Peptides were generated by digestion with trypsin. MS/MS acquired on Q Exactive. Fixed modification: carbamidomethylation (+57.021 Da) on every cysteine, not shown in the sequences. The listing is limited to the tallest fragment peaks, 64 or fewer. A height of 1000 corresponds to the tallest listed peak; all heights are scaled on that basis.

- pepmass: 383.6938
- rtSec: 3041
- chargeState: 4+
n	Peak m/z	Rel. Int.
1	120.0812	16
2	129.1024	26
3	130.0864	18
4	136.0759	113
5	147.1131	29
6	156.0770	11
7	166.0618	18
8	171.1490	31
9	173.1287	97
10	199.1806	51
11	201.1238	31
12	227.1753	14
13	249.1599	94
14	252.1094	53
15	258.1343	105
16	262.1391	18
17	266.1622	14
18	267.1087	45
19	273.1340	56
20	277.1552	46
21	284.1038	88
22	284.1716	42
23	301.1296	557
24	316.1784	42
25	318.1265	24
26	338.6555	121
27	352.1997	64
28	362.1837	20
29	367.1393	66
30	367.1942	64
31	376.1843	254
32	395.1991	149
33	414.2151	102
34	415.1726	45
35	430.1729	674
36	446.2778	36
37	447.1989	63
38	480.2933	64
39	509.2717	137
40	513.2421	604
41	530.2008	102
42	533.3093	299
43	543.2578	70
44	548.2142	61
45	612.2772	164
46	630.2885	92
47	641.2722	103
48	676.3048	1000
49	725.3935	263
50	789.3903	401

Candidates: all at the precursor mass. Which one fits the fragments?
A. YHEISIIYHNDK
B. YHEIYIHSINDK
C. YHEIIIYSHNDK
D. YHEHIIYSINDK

A - YHEISIIYHNDK.

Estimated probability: 99%
Labelled peaks: 676.30 y5; 430.17 b3; 513.24 y4; 301.13 b2; 789.39 y6; 376.18 y3; 612.28 b5-H2O; 395.20 y6^2; 338.66 y5^2; 136.08 imm Y; 530.20 int. YHND; 414.22 int. IYH; 173.13 int. IS-CO; 249.16 int. IY-CO; 630.29 b5; 543.26 b4; 367.14 int. HND; 273.13 a2; 252.11 int. HN; 199.18 int. II-CO; 277.16 int. IY; 415.17 int. YHN; 267.11 int. HE; 201.12 int. IS; 147.11 y1; 129.10 y1-H2O; 262.14 y2; 130.09 y1-NH3; 227.18 int. II